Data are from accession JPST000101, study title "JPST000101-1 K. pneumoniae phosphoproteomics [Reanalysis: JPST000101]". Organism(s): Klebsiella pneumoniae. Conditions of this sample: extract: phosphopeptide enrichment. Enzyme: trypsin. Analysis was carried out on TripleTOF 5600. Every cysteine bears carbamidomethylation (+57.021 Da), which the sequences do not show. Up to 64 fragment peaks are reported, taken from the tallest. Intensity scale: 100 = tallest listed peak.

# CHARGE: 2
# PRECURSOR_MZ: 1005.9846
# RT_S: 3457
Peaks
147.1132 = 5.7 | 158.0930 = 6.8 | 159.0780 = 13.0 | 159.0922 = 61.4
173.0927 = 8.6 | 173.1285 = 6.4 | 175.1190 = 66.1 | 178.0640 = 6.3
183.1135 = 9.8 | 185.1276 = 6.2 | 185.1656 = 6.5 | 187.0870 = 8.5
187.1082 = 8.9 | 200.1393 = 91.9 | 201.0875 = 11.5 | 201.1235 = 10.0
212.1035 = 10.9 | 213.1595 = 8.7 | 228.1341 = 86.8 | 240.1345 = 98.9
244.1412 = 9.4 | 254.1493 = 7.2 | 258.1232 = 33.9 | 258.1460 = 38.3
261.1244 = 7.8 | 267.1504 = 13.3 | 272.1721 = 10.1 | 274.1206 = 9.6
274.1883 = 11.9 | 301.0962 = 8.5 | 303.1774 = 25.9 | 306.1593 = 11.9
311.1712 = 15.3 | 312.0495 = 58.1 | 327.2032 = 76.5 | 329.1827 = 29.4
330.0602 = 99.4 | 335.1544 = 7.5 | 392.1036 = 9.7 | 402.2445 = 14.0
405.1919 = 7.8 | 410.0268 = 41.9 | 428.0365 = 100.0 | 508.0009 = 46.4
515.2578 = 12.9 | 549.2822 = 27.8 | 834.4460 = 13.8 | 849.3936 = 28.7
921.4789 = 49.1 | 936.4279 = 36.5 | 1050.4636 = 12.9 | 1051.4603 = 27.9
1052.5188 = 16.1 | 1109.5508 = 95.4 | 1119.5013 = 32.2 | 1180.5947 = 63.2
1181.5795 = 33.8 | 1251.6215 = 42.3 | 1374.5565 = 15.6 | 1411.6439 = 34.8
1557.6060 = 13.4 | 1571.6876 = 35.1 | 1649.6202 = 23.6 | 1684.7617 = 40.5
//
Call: NIVLCCAAGMSTSMLVQR [99%]
Modified residues: only the fixed ones
Molecular formula: C81H143N25O26S4
Calculated mass: 2009.9519 Da
Precursor error: +1.4 ppm
Bonds covered: 13 of 17
Observed mass: 2009.955 Da
Order not shown by the fragments: N1-I2, T12-L15
Fragment matches:
158.0930 → y1-17
175.1190 → y1
185.1656 → internal-IV-28
200.1393 → a2
213.1595 → internal-IV
228.1341 → b2
274.1206 → internal-LC
303.1774 → y2
327.2032 → b3
392.1036 → internal-CCA
402.2445 → y3
834.4460 → y7
921.4789 → y8
1052.5188 → y9
1109.5508 → y10
1180.5947 → y11
1251.6215 → y12
1411.6439 → y13
1571.6876 → y14
1684.7617 → y15